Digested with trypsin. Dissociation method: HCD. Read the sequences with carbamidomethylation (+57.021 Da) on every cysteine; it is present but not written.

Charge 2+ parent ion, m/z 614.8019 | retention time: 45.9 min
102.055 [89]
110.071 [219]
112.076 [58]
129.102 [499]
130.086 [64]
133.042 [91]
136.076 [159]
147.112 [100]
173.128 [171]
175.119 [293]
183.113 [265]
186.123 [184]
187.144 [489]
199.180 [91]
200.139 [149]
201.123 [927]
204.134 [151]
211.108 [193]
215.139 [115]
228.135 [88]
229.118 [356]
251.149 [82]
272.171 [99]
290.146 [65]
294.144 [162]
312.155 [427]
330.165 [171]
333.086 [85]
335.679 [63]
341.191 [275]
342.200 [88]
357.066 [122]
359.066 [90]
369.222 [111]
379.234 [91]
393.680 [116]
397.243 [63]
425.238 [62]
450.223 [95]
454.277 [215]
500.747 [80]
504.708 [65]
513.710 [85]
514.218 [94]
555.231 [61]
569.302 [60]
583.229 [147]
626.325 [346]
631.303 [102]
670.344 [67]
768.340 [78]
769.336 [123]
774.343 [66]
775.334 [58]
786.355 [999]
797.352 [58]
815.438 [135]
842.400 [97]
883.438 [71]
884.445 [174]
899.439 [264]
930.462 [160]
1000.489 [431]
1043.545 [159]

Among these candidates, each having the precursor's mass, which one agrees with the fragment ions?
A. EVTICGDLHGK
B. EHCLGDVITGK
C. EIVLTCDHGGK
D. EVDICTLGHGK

(A)
Matching the b and y ions to the spectrum gives 15 for A, 2 for B, 3 for C and 6 for D.

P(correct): 99%
Assignments: y7 at 786.355, a2 at 201.123, y1-H2O at 129.102, int. TI-CO at 187.144, y9 at 1000.489, b3-H2O at 312.155, b2 at 229.118, y6 at 626.325, y3 at 341.191, y8 at 899.439, imm(H) at 110.071, y4 at 454.277, b2-H2O at 211.108, y2-H2O at 186.123, b3 at 330.165, y2 at 204.134, y7++ at 393.680, int. TI at 215.139, y1 at 147.112, y8++ at 450.223, imm(C(cam)) at 133.042, a1 at 102.055, int. CGD at 333.086, int. LH at 251.149, y9++ at 500.747, y7-H2O at 768.340, y1-NH3 at 130.086, b4-H2O at 425.238, y5 at 569.302, b7 at 775.334